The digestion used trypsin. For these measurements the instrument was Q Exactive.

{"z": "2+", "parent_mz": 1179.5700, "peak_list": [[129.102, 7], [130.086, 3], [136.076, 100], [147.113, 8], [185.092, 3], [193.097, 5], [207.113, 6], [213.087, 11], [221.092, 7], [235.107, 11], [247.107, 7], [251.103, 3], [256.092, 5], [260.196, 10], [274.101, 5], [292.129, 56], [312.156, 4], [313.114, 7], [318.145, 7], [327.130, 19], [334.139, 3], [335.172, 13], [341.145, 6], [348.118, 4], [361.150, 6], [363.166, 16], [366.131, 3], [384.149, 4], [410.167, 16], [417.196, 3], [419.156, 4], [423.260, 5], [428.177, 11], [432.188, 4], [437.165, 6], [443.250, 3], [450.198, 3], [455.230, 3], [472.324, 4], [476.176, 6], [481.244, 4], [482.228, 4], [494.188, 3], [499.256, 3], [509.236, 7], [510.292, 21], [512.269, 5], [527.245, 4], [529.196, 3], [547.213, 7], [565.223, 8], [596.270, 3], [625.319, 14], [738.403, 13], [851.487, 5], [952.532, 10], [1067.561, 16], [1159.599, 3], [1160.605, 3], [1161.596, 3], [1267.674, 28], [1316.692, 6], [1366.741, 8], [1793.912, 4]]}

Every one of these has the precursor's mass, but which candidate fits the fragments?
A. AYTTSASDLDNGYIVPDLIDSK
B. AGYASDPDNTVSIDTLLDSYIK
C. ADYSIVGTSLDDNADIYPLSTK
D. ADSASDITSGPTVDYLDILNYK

B
Matched ions (b and y): 2 for A, 16 for B, 2 for C and 2 for D.

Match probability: 99%
Fragment assignments:
129.102,y1-H2O
130.086,y1-NH3
136.076,imm Y
147.113,y1
185.092,int DP-CO
193.097,int GY-CO
207.113,int YA-CO
213.087,int DP
221.092,int GY
235.107,int YA
251.103,int SY
256.092,int ASD-H2O
260.196,y2
274.101,int ASD
292.129,b3
327.130,int PDN
335.172,a4
348.118,int DSY-H2O
363.166,b4
366.131,int DSY
417.196,int SIDT
423.260,y3
428.177,int PDNT
432.188,b5-H2O
437.165,int YASD
443.250,int IDTL
450.198,b5
510.292,y4
527.245,int PDNTV
547.213,b6-H2O
565.223,b6
625.319,y5
738.403,y6
851.487,y7
952.532,y8
1067.561,y9
1267.674,y11
1366.741,y12
1793.912,y16